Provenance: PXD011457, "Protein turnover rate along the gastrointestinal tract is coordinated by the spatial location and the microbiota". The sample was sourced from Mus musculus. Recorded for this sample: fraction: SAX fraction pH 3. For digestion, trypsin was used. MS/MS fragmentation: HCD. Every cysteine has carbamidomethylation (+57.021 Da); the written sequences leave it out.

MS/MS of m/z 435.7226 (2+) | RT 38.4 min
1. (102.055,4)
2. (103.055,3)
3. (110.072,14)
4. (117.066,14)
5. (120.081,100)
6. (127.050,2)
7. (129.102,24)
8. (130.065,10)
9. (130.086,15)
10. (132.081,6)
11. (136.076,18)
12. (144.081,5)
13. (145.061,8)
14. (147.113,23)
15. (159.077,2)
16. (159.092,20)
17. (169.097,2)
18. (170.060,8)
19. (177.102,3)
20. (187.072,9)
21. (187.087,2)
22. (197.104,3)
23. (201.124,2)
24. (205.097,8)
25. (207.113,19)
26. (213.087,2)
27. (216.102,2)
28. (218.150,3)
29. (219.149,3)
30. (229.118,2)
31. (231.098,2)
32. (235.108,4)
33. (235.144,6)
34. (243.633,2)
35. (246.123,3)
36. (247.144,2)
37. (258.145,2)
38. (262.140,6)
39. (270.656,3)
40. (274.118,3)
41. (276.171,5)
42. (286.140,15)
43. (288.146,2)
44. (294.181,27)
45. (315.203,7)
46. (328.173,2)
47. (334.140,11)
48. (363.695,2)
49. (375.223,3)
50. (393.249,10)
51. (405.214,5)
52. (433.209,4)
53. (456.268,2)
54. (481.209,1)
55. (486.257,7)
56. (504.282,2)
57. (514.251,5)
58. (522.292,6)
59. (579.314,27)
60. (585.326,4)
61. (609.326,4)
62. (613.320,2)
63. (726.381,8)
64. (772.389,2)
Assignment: GSFGEVFK
Estimated probability: 99%
Formula: C41H59N9O12
Error: +2.7 ppm
Share of listed intensity explained: 69%
Bonds covered: 6 of 7
Precursor neutral mass: 869.431 Da
Assignments:
1. (102.055,4) "Imm-E"
2. (103.055,3) "?"
3. (110.072,14) "?"
4. (117.066,14) "a2"
5. (120.081,100) "Imm-F"
6. (127.050,2) "b2-H2O"
7. (129.102,24) "y1-H2O"
8. (130.065,10) "?"
9. (130.086,15) "y1-NH3"
10. (132.081,6) "?"
11. (136.076,18) "?"
12. (144.081,5) "?"
13. (145.061,8) "b2"
14. (147.113,23) "y1"
15. (159.077,2) "internal GE-CO"
16. (159.092,20) "?"
17. (169.097,2) "?"
18. (170.060,8) "?"
19. (177.102,3) "internal FG-CO"
20. (187.072,9) "internal GE"
21. (187.087,2) "?"
22. (197.104,3) "?"
23. (201.124,2) "internal EV-CO"
24. (205.097,8) "internal FG"
25. (207.113,19) "internal SF-CO"
26. (213.087,2) "?"
27. (216.102,2) "?"
28. (218.150,3) "?"
29. (219.149,3) "internal VF-CO"
30. (229.118,2) "internal EV"
31. (231.098,2) "?"
32. (235.108,4) "internal SF"
33. (235.144,6) "?"
34. (243.633,2) "?"
35. (246.123,3) "?"
36. (247.144,2) "internal VF"
37. (258.145,2) "?"
38. (262.140,6) "?"
39. (270.656,3) "?"
40. (274.118,3) "b3-H2O"
41. (276.171,5) "y2-H2O"
42. (286.140,15) "internal GEV"
43. (288.146,2) "?"
44. (294.181,27) "y2"
45. (315.203,7) "?"
46. (328.173,2) "?"
47. (334.140,11) "internal FGE"
48. (363.695,2) "y6++"
49. (375.223,3) "?"
50. (393.249,10) "y3"
51. (405.214,5) "?"
52. (433.209,4) "internal FGEV"
53. (456.268,2) "?"
54. (481.209,1) "?"
55. (486.257,7) "?"
56. (504.282,2) "y4-H2O"
57. (514.251,5) "?"
58. (522.292,6) "y4"
59. (579.314,27) "y5"
60. (585.326,4) "?"
61. (609.326,4) "?"
62. (613.320,2) "?"
63. (726.381,8) "y6"
64. (772.389,2) "?"